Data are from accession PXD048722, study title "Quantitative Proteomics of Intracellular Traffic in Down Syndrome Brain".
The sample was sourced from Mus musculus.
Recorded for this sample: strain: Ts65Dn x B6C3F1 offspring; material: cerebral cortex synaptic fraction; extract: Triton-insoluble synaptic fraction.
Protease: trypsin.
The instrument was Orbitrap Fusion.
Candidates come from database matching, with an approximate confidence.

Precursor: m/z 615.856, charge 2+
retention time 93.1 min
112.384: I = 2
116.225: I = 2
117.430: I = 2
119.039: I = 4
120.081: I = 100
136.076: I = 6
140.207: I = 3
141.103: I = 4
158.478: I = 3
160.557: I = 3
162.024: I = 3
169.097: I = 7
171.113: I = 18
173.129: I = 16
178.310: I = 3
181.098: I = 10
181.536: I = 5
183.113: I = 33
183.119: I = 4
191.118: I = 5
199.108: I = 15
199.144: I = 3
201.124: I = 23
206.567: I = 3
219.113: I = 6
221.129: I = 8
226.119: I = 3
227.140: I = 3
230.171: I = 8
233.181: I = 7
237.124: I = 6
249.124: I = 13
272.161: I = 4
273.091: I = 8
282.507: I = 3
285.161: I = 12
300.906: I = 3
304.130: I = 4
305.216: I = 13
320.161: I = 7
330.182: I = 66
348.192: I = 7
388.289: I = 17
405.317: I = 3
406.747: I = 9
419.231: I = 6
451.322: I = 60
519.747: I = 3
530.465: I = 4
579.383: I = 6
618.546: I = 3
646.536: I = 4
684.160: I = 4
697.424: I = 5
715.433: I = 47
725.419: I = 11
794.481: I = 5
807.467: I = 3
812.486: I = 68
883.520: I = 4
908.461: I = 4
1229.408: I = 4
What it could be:
1) VTFAPTYK(tmtpro)	95%
Modified residues: a TMTpro tag on K8
Chemical formula: C53[13C]7H92N10[15N]2O15
Calculated mass: 1229.6981 Da
Backbone bonds with an ion: 5 of 7
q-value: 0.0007
Protein: Synaptojanin-1 (Synj1, Q8CHC4)
Residues: 778-785
Residues the ladder does not order: V1-T2, T6-Y7
Matched peaks: immonium F (120.08); immonium Y (136.08); internal AP-CO (141.10); internal AP (169.10); internal PT-CO (171.11); a2 (173.13); internal PT-H2O (181.10); b2-H2O (183.11); internal FA-CO (191.12); internal PT (199.11); b2 (201.12); internal FA (219.11); internal TF-CO (221.13); internal TF (249.12); whole tag (305.22); internal TFA (320.16); b3-H2O (330.18); b3 (348.19); y4++ (406.75); b4 (419.23); y1 (451.32); y3-H2O (697.42); y3 (715.43); y4-H2O (794.48); y4 (812.49); y5 (883.52)